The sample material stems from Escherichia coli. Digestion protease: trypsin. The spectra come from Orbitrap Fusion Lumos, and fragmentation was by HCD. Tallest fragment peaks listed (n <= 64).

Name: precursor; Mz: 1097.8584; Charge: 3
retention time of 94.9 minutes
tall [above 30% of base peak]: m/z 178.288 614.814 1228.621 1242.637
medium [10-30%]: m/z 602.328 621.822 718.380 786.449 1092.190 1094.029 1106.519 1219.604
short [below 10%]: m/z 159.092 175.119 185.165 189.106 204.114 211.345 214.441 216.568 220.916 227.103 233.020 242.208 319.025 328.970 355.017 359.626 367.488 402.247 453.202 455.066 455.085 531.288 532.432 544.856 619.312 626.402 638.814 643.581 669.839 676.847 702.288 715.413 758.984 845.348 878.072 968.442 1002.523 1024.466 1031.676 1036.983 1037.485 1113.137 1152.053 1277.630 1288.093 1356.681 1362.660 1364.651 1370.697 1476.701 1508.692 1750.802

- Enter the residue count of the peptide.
  Length: 28 residues.

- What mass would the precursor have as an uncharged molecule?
  Computed: 3290.553 Da. Method: (m/z − 1.00728) × 3.

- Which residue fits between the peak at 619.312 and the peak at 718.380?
  A residue mass of 99.068, that of valine (V), matches the observed gap of 99.068.

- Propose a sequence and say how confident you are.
    LVYDQVSDWLE[+14.0157]NTGDWQPESEAIAEQVR: highly likely

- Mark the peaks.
  1228.621: y11, 614.814: y11²⁺, 602.328: y5, 1219.604: b10, 1106.519: b9, 718.380: b6, 1092.190: p-NH3³⁺, 786.449: y7, 159.092: W immonium, 1037.485: y18²⁺ iso1, 1002.523: y9, 1362.660: b11, 1356.681: y12, 1036.983: y18²⁺, 669.839: y12-H2O²⁺, 1476.701: b12, 715.413: y6, 175.119: y1, 402.247: y3, 531.288: y4, 619.312: b5, 185.165: a2, 227.103: internal PE

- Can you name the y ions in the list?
  y1, y3, y4, y5, y6, y7, y9, y11, y12 and y18.